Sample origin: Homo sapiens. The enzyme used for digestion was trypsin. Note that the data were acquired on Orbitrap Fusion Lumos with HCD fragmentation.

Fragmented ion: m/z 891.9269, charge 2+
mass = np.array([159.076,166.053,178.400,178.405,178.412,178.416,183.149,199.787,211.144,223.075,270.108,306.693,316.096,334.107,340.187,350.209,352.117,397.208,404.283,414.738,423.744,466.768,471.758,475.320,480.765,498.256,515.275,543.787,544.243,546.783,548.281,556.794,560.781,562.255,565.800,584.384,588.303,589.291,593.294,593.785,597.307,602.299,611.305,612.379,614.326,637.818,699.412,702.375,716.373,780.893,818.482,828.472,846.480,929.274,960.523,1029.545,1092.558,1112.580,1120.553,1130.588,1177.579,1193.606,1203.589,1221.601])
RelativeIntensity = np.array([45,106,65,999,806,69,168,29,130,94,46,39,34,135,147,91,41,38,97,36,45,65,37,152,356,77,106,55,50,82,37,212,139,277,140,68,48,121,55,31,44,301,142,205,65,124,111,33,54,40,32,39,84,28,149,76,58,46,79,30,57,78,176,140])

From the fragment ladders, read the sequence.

The precursor m/z of 891.9269 at charge 2+ translates to a neutral mass of 1781.839 Da.

y ions in order from the C-terminus, measured from water plus a proton (19.018):
y1 166.053: +147.035 = M(+15.99)
y2 223.075: +57.022 = G
y3 352.117: +129.042 = E
y5 562.255: +210.138 = a gap that fits L/I + P (order open)
MH+ minus the last y ion: 1220.59 = a gap, left open

b series read N-terminus first; origin at a proton (1.007):
b1 404.283: +403.276 = V with the terminal +304.21
b2 475.320: +71.037 = A
b3 612.379: +137.059 = H
b4 699.412: +87.033 = S
b5 846.480: +147.068 = F
b6 960.523: +114.043 = N
b7 1120.553: +160.030 = C(+57.02)
b8 1221.601: +101.048 = T

Combined: [TMTpro]-VAHSFNC[Carbamidomethyl]T[210.138 Da]EGM[Oxidation]. These steps give only the mass of each gap.

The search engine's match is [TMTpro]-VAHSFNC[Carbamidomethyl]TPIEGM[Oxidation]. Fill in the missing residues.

210.138 = PI (calculated 210.137)
Peptide mass: 1781.840 Da (calculated).

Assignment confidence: 99%
Assignments: 480.765 -> b6^2 | 602.299 -> b8-H2O^2 | 562.255 -> y5 | 612.379 -> b3 | 1203.589 -> b8-H2O | 183.149 -> int PI-CO | 475.320 -> b2 | 960.523 -> b6 | 340.187 -> int PIE | 611.305 -> b8^2 | 1221.601 -> b8 | 560.781 -> b7^2 | 334.107 -> y3-H2O | 211.144 -> int PI | 699.412 -> b4 | 166.053 -> y1 | 404.283 -> b1 | 223.075 -> y2 | 846.480 -> b5 | 1120.553 -> b7 | 1193.606 -> a8 | 498.256 -> y5-CH4SO | 584.384 -> a3 | 1092.558 -> a7 | 716.373 -> b10^2 | 544.243 -> y5-H2O | 159.076 -> y2-CH4SO | 352.117 -> y3 | 780.893 -> b11^2 | 828.472 -> b5-H2O | 397.208 -> int PIEG | 471.758 -> b6-H2O^2 | 818.482 -> a5